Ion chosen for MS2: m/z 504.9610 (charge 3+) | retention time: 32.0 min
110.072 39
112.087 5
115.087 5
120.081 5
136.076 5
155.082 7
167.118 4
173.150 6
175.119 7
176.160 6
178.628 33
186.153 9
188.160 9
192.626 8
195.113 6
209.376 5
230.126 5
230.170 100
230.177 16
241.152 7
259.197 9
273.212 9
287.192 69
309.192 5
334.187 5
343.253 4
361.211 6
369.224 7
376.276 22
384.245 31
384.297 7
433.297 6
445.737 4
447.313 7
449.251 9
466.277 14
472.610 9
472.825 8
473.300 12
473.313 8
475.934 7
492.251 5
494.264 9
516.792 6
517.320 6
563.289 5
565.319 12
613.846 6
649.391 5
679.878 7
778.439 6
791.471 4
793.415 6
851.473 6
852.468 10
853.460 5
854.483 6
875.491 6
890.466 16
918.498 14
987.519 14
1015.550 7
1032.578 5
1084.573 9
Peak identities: y1 +R = 175.12; y9 = 1032.58; y9^2 = 516.79; y10^2 +P = 565.32; y11^2 +P = 613.85; b1 +[TMT6plex]-G = 287.19; b2 +P = 384.25; y9-NH3 = 1015.55; a1 = 259.20; internal-PVH = 334.19; Imm-H = 110.07; Imm-R-NH3 = 112.09; intact tag = 230.17
Best hit: [TMT6plex]-GPPGLAWPPVHR
Certainty: highly likely, 90%
Alternatives: -
Elemental formula: C69[13C]4H110N19[15N]O15; Share of listed intensity explained: 42%; From protein: Ciliary microtubule inner protein 2B (CIMIP2B, A8MTA8); Protein positions: 47-58; Organism: Homo sapiens

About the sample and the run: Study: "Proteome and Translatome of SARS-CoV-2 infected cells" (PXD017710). Biological source: Homo sapiens. The sample: run type: fraction series; material: cells; fraction: 7. Digestion of the proteins employed trypsin. Peptides were fragmented with HCD and the spectra were recorded on Q Exactive HF.